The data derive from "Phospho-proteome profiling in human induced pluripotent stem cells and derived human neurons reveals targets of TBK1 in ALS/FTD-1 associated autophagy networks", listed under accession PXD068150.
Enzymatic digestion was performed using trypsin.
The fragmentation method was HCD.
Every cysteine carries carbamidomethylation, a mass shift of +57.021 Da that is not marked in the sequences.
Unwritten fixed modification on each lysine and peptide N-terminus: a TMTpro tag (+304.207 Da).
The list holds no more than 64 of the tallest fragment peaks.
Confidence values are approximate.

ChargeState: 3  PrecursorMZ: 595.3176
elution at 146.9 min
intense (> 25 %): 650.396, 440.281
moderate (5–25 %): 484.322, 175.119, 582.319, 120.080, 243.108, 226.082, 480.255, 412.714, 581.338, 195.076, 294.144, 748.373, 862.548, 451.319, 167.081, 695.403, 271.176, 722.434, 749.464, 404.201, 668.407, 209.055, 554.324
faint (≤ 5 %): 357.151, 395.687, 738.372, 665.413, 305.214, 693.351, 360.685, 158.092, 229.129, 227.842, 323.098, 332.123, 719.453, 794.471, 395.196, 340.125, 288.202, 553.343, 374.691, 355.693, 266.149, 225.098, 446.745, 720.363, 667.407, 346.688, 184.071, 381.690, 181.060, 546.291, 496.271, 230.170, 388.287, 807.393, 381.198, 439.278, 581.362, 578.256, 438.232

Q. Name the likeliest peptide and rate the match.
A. NQNYLVPS[Phospho]PVLR, high

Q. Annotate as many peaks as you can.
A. {"158.092": "y1-NH3", "175.119": "y1", "271.176": "y2-NH3", "288.202": "y2", "305.214": "whole tag", "374.691": "y6++", "484.322": "y4", "553.343": "y5-H3PO4", "650.396": "y6-H3PO4", "748.373": "y6", "749.464": "y7-H3PO4", "807.393": "b4-NH3", "862.548": "y8-H3PO4"}

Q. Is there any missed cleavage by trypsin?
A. No site was missed.

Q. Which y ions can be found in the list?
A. y1, y2, y4 and y6.